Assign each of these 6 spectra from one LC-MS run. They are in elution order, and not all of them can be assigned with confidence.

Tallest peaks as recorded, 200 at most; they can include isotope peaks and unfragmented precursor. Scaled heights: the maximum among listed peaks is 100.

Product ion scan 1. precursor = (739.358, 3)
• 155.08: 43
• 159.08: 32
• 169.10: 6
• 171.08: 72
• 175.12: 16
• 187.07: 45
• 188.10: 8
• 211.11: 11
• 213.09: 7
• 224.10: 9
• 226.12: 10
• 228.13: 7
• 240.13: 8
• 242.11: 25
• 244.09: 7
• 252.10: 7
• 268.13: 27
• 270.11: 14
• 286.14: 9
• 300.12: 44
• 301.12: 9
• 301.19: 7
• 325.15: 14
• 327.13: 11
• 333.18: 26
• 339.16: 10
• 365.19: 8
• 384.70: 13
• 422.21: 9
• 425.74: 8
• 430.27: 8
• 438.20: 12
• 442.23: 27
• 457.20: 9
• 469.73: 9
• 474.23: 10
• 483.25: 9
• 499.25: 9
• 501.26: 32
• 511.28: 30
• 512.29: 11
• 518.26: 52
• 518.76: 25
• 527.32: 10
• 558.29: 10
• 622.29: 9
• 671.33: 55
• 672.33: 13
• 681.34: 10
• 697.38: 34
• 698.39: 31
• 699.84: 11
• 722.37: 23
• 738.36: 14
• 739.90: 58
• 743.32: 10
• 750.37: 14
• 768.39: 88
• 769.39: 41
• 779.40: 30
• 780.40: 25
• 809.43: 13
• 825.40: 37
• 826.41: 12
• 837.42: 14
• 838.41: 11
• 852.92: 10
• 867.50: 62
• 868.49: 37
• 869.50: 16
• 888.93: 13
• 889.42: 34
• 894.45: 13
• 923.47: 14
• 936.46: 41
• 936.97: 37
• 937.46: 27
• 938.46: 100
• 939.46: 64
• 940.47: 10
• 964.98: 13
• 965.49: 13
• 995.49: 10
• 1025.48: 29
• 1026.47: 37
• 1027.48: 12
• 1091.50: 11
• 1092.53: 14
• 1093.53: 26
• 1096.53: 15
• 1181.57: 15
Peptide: GETGPAGRP(ox)GEVGPP(ox)GPP(ox)GPAGEK
Probability correct: 70%
Not ruled out: something unlisted, probability 30%
Ion assignments:
- 155.08: int(GP)
- 159.08: a2
- 169.10: int(PA)
- 171.08: int(P(ox)G)
- 187.07: b2
- 211.11: int(PP(ox))
- 226.12: int(GPA)
- 268.13: int(GPP(ox))
- 270.11: b3-H2O
- 286.14: int(GEV)
- 300.12: int(P(ox)GE)
- 325.15: int(GPP(ox)G)
- 327.13: b4-H2O
- 333.18: y3
- 339.16: int(P(ox)GPA)
- 384.70: y8++
- 438.20: int(P(ox)GPP(ox)G)
- 469.73: y10++
- 483.25: y5-H2O
- 501.26: y5
- 518.26: y11++
- 518.76: y11++ isotope
- 558.29: y6
- 671.33: y7
- 672.33: y7 isotope
- 750.37: y8-H2O
- 768.39: y8
- 769.39: y8 isotope
- 825.40: y9
- 826.41: y9 isotope
- 936.46: y20++
- 936.97: y20++ isotope
- 937.46: y20++ 2nd isotope
- 938.46: y10
- 939.46: y10 isotope
- 940.47: y10 2nd isotope
- 964.98: y21++
- 965.49: y21++ isotope
- 1026.47: b23-H2O++
- 1092.53: y12

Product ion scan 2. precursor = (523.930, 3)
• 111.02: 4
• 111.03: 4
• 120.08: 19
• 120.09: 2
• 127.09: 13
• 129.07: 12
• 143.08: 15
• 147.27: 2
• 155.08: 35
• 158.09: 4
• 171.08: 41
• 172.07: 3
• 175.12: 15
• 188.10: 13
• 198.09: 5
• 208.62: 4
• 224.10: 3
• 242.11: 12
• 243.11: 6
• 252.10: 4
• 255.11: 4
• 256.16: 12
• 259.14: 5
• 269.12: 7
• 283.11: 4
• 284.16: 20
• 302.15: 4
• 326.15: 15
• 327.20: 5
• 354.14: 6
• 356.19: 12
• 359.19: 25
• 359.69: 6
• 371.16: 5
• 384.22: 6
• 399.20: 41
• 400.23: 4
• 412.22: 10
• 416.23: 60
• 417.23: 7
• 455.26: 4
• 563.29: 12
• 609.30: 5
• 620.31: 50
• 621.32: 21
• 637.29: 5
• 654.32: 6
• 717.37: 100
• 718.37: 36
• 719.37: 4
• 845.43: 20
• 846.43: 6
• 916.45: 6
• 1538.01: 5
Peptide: GANGAP(ox)GIAGAPGFP(ox)GAR
Probability correct: 70%
Not ruled out: something unlisted, probability 30%
Ion assignments:
- 120.08: imm(F)
- 127.09: int(PG-CO)
- 129.07: b2
- 143.08: int(P(ox)G-CO)
- 155.08: int(PG)
- 158.09: y1-NH3
- 171.08: int(P(ox)G)
- 172.07: int(NG)
- 175.12: y1
- 208.62: y4++
- 242.11: int(GAP(ox))
- 243.11: b3
- 283.11: b4-NH3
- 284.16: int(P(ox)GI)
- 302.15: y6-NH3++
- 354.14: b5-NH3
- 359.19: y7++
- 359.69: y7++ isotope
- 371.16: b5
- 399.20: y4-NH3
- 412.22: int(P(ox)GIAG)
- 416.23: y4
- 417.23: y4 isotope
- 563.29: y5
- 620.31: y6
- 621.32: y6 isotope
- 637.29: b8-NH3
- 654.32: b8
- 717.37: y7
- 718.37: y7 isotope
- 719.37: y7 2nd isotope
- 845.43: y9
- 846.43: y9 isotope
- 916.45: y10

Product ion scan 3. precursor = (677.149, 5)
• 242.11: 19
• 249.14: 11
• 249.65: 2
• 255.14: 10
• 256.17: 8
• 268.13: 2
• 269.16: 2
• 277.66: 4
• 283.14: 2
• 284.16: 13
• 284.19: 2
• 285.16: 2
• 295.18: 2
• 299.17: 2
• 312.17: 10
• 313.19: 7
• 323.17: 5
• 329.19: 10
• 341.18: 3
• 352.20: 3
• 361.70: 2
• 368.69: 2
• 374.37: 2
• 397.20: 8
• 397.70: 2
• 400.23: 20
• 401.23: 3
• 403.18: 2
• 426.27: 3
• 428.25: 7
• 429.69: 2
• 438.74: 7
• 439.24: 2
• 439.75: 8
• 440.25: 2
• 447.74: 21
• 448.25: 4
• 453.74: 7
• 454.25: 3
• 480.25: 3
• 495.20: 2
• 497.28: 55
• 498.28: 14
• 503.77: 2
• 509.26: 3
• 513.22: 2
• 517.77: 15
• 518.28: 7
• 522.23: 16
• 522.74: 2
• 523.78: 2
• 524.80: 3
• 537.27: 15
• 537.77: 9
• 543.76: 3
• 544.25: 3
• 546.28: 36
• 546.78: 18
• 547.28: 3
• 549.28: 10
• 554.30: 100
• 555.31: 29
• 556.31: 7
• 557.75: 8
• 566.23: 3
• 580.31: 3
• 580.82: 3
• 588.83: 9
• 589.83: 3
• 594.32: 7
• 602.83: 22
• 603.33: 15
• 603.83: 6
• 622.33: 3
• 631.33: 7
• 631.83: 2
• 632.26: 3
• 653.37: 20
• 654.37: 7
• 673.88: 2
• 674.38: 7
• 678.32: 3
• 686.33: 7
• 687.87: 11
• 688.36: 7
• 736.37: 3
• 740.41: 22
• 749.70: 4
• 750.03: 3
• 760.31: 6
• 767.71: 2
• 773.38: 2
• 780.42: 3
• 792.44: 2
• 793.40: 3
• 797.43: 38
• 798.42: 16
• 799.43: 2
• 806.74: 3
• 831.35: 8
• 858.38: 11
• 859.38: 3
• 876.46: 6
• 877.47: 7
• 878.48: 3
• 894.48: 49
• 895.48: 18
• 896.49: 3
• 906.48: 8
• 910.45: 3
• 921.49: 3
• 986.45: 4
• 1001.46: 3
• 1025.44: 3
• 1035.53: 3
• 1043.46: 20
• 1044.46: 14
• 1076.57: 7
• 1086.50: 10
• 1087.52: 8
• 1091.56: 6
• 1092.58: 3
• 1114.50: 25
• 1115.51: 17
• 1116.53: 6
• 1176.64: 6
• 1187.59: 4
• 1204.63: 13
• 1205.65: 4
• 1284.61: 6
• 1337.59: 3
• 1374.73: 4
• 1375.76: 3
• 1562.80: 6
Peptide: no confident match

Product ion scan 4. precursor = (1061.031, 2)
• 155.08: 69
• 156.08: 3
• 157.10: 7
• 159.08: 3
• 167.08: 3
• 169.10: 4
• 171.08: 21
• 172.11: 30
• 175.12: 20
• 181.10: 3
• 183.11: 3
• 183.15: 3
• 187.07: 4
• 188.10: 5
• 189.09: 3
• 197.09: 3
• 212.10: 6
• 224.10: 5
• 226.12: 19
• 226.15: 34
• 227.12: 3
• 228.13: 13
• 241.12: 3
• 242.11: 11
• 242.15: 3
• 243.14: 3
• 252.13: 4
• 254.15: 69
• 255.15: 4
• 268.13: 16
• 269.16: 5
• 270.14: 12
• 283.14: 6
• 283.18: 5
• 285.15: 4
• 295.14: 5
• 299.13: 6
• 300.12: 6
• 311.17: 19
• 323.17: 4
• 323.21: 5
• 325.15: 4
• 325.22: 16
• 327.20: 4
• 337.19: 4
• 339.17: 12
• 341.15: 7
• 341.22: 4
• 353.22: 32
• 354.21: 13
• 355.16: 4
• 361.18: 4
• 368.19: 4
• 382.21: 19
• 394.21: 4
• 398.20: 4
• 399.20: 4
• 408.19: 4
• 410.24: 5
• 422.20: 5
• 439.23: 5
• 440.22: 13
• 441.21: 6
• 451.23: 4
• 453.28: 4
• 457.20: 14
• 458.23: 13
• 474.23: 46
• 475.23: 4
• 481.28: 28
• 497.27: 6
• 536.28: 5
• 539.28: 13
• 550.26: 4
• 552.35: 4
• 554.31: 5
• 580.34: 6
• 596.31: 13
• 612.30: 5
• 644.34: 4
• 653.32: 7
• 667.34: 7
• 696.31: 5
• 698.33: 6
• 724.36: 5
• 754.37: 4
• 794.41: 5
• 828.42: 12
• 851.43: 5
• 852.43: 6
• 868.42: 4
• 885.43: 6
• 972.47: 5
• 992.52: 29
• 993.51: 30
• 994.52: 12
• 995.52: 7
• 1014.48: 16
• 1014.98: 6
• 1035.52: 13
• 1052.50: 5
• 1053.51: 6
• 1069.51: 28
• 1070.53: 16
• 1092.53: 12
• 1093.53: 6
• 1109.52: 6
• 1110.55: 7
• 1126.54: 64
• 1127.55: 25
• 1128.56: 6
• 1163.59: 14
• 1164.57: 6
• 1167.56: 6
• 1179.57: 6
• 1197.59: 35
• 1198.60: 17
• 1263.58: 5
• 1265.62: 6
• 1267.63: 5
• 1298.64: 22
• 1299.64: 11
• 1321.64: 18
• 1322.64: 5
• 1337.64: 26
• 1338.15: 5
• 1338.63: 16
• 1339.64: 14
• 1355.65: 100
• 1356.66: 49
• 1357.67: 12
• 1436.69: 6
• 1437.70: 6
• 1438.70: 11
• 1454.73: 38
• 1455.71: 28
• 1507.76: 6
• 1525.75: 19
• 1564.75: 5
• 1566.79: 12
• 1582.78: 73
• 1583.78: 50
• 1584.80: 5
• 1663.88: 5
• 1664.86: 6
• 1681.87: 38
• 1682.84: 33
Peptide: GEPGVVGAVGTAGPSGPSGLP(ox)GER
Probability correct: 75%
Not ruled out: something unlisted, probability 25%
Ion assignments:
- 155.08: int(PG)
- 156.08: int(PG) isotope
- 157.10: int(GV)
- 159.08: a2
- 171.08: int(P(ox)G)
- 175.12: y1
- 187.07: b2
- 224.10: int(GPS-H2O)
- 226.12: int(AGP)
- 227.12: int(AGP) isotope
- 228.13: int(VGA)
- 242.11: int(GPS)
- 254.15: int(PGV)
- 255.15: int(PGV) isotope
- 285.15: int(GAVG)
- 299.13: int(GPSG)
- 300.12: int(P(ox)GE)
- 327.20: int(VVGA)
- 339.17: int(PSGP)
- 341.15: b4
- 353.22: int(PGVV)
- 361.18: y3
- 410.24: int(PGVVG)
- 422.20: b5-H2O
- 440.22: b5
- 457.20: y4-NH3
- 474.23: y4
- 475.23: y4 isotope
- 481.28: int(PGVVGA)
- 539.28: b6
- 596.31: b7
- 644.34: y6
- 667.34: b8
- 754.37: y17-H2O++
- 828.42: y8
- 868.42: y9-NH3
- 885.43: y9
- 972.47: y10
- 1052.50: prec-NH3++
- 1069.51: y11
- 1109.52: y12-NH3
- 1126.54: y12
- 1127.55: y12 isotope
- 1128.56: y12 2nd isotope
- 1179.57: y13-H2O
- 1197.59: y13
- 1198.60: y13 isotope
- 1298.64: y14
- 1299.64: y14 isotope
- 1337.64: y15-H2O
- 1338.63: y15-H2O isotope
- 1339.64: y15-H2O 2nd isotope
- 1355.65: y15
- 1356.66: y15 isotope
- 1357.67: y15 2nd isotope
- 1436.69: y16-H2O
- 1437.70: y16-H2O isotope
- 1454.73: y16
- 1507.76: y17-H2O
- 1525.75: y17
- 1564.75: y18-H2O
- 1582.78: y18
- 1583.78: y18 isotope
- 1664.86: y19-NH3
- 1681.87: y19

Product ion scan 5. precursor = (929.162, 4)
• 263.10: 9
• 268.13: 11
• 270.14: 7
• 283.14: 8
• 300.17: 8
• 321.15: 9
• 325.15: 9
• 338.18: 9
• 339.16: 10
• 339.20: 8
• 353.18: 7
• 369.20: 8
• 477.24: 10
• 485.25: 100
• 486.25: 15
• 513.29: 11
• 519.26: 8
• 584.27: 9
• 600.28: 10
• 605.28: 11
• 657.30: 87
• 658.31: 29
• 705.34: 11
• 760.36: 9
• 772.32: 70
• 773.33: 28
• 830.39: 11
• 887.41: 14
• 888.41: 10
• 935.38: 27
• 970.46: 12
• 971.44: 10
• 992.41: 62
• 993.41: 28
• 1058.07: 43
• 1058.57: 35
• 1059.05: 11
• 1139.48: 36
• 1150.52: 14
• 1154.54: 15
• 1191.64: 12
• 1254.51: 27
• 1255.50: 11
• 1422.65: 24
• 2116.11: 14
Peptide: GPQGHQGPAGPP(ox)GP(ox)P(ox)GPPGPPGVSGGGYDFGYDGDFYR
Probability correct: 10%
Not ruled out: GPQGHQGPAGP(ox)PGPP(ox)GPP(ox)GPPGVSGGGYDFGYDGDFYR, probability 10%; GPQGHQGPAGP(ox)PGPP(ox)GPPGPP(ox)GVSGGGYDFGYDGDFYR, probability 10%; something unlisted, probability 70%
Localization is not certain.
Ion assignments (top candidate):
- 263.10: int(DF)
- 268.13: int(GPP(ox))
- 283.14: b3
- 321.15: y2-NH3
- 325.15: int(GPP(ox)G)
- 338.18: y2
- 339.16: int(AGPP(ox))
- 485.25: y3
- 486.25: y3 isotope
- 600.28: y4
- 605.28: b6
- 657.30: y5
- 658.31: y5 isotope
- 772.32: y6
- 773.33: y6 isotope
- 830.39: b9
- 887.41: b10
- 935.38: y7
- 970.46: b22++
- 992.41: y8
- 993.41: y8 isotope
- 1139.48: y9
- 1154.54: b13
- 1254.51: y10

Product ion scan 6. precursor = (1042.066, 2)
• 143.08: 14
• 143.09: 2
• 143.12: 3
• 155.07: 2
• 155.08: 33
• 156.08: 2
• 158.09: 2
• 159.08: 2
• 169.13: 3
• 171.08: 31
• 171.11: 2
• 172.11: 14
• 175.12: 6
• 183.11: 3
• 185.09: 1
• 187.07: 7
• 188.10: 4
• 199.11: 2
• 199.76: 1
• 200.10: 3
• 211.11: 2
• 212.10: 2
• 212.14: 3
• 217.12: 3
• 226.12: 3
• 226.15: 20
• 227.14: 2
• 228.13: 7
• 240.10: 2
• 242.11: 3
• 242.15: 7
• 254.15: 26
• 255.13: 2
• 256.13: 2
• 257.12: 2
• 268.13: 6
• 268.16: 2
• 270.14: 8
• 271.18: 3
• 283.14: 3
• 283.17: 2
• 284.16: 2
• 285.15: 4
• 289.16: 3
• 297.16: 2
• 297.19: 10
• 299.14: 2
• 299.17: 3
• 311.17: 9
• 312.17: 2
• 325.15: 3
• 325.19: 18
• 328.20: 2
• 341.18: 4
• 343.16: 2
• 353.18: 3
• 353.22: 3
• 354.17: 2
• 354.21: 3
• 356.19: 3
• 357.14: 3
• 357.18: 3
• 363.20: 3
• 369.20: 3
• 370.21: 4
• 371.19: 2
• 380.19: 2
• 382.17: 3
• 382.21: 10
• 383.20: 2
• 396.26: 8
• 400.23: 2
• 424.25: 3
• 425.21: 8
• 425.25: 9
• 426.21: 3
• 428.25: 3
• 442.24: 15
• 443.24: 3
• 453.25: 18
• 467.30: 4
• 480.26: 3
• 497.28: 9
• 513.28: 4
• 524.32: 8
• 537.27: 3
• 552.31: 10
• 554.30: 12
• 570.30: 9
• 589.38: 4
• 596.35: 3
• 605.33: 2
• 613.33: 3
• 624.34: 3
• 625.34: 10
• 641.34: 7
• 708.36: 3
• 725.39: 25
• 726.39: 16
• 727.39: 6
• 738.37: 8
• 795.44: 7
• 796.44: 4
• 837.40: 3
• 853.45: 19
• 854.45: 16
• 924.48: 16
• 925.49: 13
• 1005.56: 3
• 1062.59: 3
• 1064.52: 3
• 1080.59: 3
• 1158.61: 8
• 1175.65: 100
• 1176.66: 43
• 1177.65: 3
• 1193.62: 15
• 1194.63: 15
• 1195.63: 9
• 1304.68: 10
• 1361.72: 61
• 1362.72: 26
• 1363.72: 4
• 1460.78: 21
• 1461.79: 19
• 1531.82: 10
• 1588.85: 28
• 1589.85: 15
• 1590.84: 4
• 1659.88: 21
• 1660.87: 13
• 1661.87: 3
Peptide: GLPGVAGAVGEP(ox)GPLGIAGPPGAR
Probability correct: 75%
Not ruled out: something unlisted, probability 25%
Ion assignments:
- 143.08: int(P(ox)G-CO)
- 143.12: a2
- 155.08: int(PG)
- 156.08: int(PG) isotope
- 158.09: y1-NH3
- 159.08: int(GE-CO)
- 171.08: int(P(ox)G)
- 171.11: b2
- 175.12: y1
- 187.07: int(GE)
- 200.10: int(AGA)
- 226.12: int(AGP)
- 228.13: int(GVA)
- 242.15: int(GIA)
- 254.15: int(PGV)
- 268.13: int(P(ox)GP)
- 268.16: b3
- 285.15: int(GVAG)
- 297.19: a4
- 299.17: int(VAGA)
- 325.19: b4
- 357.14: int(GEP(ox)G)
- 382.21: int(PGVAG)
- 383.20: y4-NH3
- 396.26: a5
- 400.23: y4
- 424.25: b5
- 453.25: int(PGVAGA)
- 480.26: y5-NH3
- 497.28: y5
- 524.32: a7
- 537.27: y6-NH3
- 552.31: b7
- 554.30: y6
- 605.33: b8-H2O
- 625.34: y7
- 795.44: y9
- 1158.61: y13-NH3
- 1175.65: y13
- 1176.66: y13 isotope
- 1177.65: y13 2nd isotope
- 1304.68: y14
- 1361.72: y15
- 1362.72: y15 isotope
- 1363.72: y15 2nd isotope
- 1460.78: y16
- 1461.79: y16 isotope
- 1531.82: y17
- 1588.85: y18
- 1589.85: y18 isotope
- 1590.84: y18 2nd isotope
- 1659.88: y19
- 1660.87: y19 isotope
- 1661.87: y19 2nd isotope

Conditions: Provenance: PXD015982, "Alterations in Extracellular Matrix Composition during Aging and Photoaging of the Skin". Sample species: Homo sapiens. The study examines how intrinsic aging and photoaging change the proteomic composition of the human dermal extracellular matrix. Skin from six donors in two groups (likely young and aged) was sampled at the hip, the inner arm (sun-protected) and the forearm (sun-exposed). Each sample was split into sequential cellular, soluble ECM and insoluble ECM fractions, which were analysed separately. Sample conditions: material: skin, hip; extract: insoluble ECM fraction (CNBr digest). The enzyme used for digestion was trypsin. MS used: LTQ Orbitrap Velos.